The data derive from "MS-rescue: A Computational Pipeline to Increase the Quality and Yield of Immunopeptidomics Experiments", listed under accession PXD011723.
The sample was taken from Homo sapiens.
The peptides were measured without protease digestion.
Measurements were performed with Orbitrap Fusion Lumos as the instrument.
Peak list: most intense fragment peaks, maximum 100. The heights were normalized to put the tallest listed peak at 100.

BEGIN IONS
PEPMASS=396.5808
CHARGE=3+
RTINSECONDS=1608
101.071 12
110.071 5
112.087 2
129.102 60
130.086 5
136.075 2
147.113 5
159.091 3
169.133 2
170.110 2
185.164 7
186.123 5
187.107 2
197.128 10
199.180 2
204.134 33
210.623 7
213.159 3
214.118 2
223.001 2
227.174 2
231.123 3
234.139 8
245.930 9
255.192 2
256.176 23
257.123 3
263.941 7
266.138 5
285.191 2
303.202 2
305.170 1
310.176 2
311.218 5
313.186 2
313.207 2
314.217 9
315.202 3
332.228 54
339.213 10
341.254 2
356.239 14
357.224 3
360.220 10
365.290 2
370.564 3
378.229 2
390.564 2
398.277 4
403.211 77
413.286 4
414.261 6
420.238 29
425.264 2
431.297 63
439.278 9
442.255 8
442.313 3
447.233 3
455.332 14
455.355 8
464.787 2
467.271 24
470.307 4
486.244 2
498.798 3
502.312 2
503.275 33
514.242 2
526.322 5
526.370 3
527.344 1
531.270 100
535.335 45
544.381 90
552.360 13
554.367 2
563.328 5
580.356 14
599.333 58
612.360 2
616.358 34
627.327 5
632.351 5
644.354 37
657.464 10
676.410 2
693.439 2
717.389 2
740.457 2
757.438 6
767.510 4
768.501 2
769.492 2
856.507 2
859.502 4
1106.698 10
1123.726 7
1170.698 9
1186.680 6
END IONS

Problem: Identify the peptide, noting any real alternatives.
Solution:
* RVM[+15.9949]QIIVKGK: very high

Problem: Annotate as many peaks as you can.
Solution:
imm(Q)	101.07
imm(R-NH3)	112.09
y1-H2O	129.10
y1-NH3	130.09
y1	147.11
IV-CO internal	185.16
y2-H2O	186.12
y2-NH3	187.11
II-CO internal	199.18
y2	204.13
IV internal	213.16
II internal	227.17
b2	256.18
b4^2+	266.14
VKG internal	285.19
y3-H2O	314.22
y3-NH3	315.20
y3	332.23
b3-CH4SO	339.21
IVK internal	341.25
IVKG internal	398.28
b3	403.21
y4-H2O	413.29
y4	431.30
b4-CH4SO	467.27
a4	503.28
b4-NH3	514.24
b4	531.27
y5	544.38
b5-CH4SO	580.36
a5	616.36
b5-NH3	627.33
b5	644.35
y6	657.46
b6-CH4SO	693.44
b6	757.44
y7-NH3	768.50
b7	856.51

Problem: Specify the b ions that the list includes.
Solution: b2, b3, b4, b5, b6 and b7.

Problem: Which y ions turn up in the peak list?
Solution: y1, y2, y3, y4, y5 and y6.

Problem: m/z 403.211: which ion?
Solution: The identity of the m/z 403.211 peak is b3: the first 3 residues (RVM), charge 1+.